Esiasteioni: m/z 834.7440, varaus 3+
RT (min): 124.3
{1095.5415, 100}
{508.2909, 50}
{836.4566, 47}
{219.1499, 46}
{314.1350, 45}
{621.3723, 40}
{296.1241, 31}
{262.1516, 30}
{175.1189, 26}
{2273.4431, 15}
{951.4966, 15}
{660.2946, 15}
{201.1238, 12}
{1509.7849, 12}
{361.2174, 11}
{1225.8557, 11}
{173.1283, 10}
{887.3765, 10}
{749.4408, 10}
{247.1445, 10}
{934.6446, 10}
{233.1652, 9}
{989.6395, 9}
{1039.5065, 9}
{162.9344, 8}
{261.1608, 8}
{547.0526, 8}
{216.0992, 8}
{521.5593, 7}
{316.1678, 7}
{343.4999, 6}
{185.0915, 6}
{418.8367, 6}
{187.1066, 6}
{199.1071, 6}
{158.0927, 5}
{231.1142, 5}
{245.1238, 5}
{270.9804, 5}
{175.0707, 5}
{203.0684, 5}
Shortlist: {"FVSISDQFAPTDVGSDSQIFVSR": 0.90}
Formula: C111H168N28O38
Error: +1.1 ppm
Share of listed intensity explained: 79%
Bonds covered: 10 of 22
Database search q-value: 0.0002
Measured neutral mass: 2501.210 Da
Stretches of unproven order: F1-V2, S3-V13, G14-S15
Ion assignments:
{1095.5415, 100} y(10)
{508.2909, 50} y(4)
{836.4566, 47} y(7)
{219.1499, 46} a(2)
{314.1350, 45} int PTD
{621.3723, 40} y(5)
{296.1241, 31} int PTD-H2O
{262.1516, 30} y(2)
{175.1189, 26} y(1)
{2273.4431, 15} unknown
{951.4966, 15} y(8)
{660.2946, 15} unknown
{201.1238, 12} int SI
{1509.7849, 12} unknown
{361.2174, 11} y(3)
{1225.8557, 11} unknown
{173.1283, 10} int SI-CO
{887.3765, 10} unknown
{749.4408, 10} y(6)
{247.1445, 10} b(2)
{934.6446, 10} unknown
{233.1652, 9} int IF-CO
{989.6395, 9} unknown
{1039.5065, 9} unknown
{162.9344, 8} unknown
{261.1608, 8} int IF
{547.0526, 8} unknown
{216.0992, 8} int SQ
{521.5593, 7} unknown
{316.1678, 7} b(3)-H2O
{343.4999, 6} unknown
{185.0915, 6} unknown
{418.8367, 6} unknown
{187.1066, 6} int VS
{199.1071, 6} int PT
{158.0927, 5} y(1)-NH3
{231.1142, 5} unknown
{245.1238, 5} y(2)-NH3
{270.9804, 5} unknown
{175.0707, 5} int SD-CO
{203.0684, 5} int SD

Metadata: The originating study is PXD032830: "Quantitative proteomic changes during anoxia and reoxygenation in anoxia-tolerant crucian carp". The sample: organism: Carassius carassius. Protein cleavage by trypsin. Recorded on Q Exactive.